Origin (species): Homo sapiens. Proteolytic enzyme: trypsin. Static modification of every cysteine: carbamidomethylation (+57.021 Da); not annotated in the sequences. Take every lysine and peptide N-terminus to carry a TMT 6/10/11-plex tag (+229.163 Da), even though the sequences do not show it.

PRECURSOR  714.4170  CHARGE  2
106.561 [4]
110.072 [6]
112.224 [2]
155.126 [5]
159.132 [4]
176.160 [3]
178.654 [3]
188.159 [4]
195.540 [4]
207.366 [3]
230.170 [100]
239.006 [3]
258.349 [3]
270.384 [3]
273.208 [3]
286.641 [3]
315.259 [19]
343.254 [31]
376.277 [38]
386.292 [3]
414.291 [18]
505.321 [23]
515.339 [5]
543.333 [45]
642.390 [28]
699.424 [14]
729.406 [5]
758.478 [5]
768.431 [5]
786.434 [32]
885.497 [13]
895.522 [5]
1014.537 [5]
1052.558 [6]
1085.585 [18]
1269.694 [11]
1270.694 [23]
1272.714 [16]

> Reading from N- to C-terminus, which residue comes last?
Lysine, symbol K.

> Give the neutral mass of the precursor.
1426.819 Da, obtained as 2 × (m/z − 1.00728).

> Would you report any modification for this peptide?
No, nothing to report.

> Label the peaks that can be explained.
376.277 → y1 +K
505.321 → y2 +E
729.406 → y4 +SH
786.434 → y5 +G
885.497 → y6 +V
1014.537 → y7 +E
1085.585 → y8 +A
343.254 → b1 +L
414.291 → b2 +A
543.333 → b3 +E
642.390 → b4 +V
699.424 → b5 +G
1052.558 → b8 +SHE
768.431 → b6-H2O
315.259 → a1
386.292 → a2
515.339 → a3
110.072 → immonium H
230.170 → tag ion

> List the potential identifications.
LAEVGSHEK - very strong

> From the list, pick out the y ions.
y1, y2, y4, y5, y6, y7 and y8.

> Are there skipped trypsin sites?
There are none.